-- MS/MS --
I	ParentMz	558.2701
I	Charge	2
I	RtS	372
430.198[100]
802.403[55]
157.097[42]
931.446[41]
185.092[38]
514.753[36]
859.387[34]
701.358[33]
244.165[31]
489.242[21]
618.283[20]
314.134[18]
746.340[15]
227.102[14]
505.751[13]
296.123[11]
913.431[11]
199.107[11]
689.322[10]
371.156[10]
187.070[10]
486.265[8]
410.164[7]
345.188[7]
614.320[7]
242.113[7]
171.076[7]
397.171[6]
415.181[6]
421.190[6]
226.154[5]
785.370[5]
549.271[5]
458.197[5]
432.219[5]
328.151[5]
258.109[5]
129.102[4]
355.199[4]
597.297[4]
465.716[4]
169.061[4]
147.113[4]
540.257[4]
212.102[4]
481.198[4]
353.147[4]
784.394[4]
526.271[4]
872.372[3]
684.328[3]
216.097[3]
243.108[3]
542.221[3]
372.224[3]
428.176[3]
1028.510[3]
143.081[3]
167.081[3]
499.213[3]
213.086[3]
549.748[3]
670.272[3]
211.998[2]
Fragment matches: 129.102: y1-H2O | 147.113: y1 | 157.097: a2 | 167.081: b2-H2O | 185.092: b2 | 199.107: internal PE-CO | 216.097: internal SQ | 226.154: y2-H2O | 227.102: internal PE | 243.108: internal QN | 244.165: y2 | 296.123: b3-H2O | 314.134: b3 | 328.151: internal PET | 355.199: y3-NH3 | 372.224: y3 | 397.171: b4-H2O | 415.181: b4 | 458.197: internal SQNQ | 486.265: y4 | 505.751: y9-H2O 2+ | 514.753: y9 2+ | 597.297: y5-NH3 | 614.320: y5 | 684.328: y6-NH3 | 701.358: y6 | 784.394: y7-H2O | 785.370: y7-NH3 | 802.403: y7 | 872.372: b8 | 913.431: y8-H2O | 931.446: y8
Suggested sequence: SPETSQNQPK - 99%
Calculated mass: 1114.5255 Da | Mass error: +0.2 ppm | Matched intensity: 58% | Bonds covered: 9 of 9 | Residues whose order the peaks leave open: none

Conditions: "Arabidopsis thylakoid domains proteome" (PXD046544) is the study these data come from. The sample originates from Arabidopsis thaliana. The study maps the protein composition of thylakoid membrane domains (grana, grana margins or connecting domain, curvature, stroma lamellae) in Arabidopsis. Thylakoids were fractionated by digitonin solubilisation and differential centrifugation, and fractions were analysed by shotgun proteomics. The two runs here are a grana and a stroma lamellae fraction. Conditions of this sample: strain: Col-0; genotype: wild type; material: thylakoid grana fraction. The sample was digested using trypsin. Fragmentation: HCD; instrument: Q Exactive.